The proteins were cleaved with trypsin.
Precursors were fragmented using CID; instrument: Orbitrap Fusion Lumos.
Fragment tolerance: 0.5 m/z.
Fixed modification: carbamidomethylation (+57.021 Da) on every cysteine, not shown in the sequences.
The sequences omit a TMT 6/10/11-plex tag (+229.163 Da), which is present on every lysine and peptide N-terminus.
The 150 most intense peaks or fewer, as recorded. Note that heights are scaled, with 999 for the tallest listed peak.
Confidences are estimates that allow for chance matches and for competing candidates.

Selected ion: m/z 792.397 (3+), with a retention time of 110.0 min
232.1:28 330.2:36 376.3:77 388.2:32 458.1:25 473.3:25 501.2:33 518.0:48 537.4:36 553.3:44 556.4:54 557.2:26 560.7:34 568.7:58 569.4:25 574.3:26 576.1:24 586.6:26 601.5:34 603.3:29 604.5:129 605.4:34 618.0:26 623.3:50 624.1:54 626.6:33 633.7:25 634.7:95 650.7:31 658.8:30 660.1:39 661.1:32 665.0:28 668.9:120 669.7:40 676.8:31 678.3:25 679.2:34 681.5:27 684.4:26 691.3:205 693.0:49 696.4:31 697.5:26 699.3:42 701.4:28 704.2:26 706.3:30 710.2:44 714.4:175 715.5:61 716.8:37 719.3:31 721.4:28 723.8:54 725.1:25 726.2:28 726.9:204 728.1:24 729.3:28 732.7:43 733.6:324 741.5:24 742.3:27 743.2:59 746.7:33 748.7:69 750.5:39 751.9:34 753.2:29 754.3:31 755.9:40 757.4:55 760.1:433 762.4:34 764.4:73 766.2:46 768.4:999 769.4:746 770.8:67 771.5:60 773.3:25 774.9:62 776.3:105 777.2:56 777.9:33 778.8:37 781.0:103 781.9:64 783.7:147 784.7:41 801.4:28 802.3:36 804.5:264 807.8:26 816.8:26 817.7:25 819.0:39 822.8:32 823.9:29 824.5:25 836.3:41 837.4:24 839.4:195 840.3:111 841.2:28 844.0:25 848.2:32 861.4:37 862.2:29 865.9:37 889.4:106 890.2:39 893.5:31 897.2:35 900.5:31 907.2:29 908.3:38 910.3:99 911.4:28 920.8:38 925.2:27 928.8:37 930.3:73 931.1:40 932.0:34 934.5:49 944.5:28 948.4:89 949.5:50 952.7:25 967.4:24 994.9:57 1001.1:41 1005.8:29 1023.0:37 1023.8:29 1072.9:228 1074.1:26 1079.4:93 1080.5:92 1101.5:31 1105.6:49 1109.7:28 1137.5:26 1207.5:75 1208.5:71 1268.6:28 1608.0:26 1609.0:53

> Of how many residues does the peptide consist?
21 residues long.

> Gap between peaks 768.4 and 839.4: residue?
Observed 71.0, residue mass 71.0, matched to alanine (A).

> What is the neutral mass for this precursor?
2374.169 Da, found by subtracting 1.00728 from the m/z and multiplying the difference by 3.

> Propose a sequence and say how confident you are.
1. EELLSFMGAEEAAPDPAGVGR | firm, 99%

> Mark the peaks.
768.4 [y8], 760.1 [b12-18^2], 733.6 [b11^2], 804.5 [b13^2], 1072.9 [b19^2], 839.4 [y9], 714.4 [y15^2 or b4], 604.5 [b9^2], 668.9 [b10^2], 840.3 [y9+i], 910.3 [y10 or b15^2], 1079.4 [b7], 948.4 [b6], 1207.5 [b9], 1208.5 [b9+i], 556.4 [y6], 949.5 [b6+i], 388.2 [y4], 801.4 [b5], 232.1 [y2], 557.2 [y6+i]

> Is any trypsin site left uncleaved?
Zero.

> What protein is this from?
SH2B adapter protein 1 (Sh2b1, Q91ZM2), residues 250 to 270.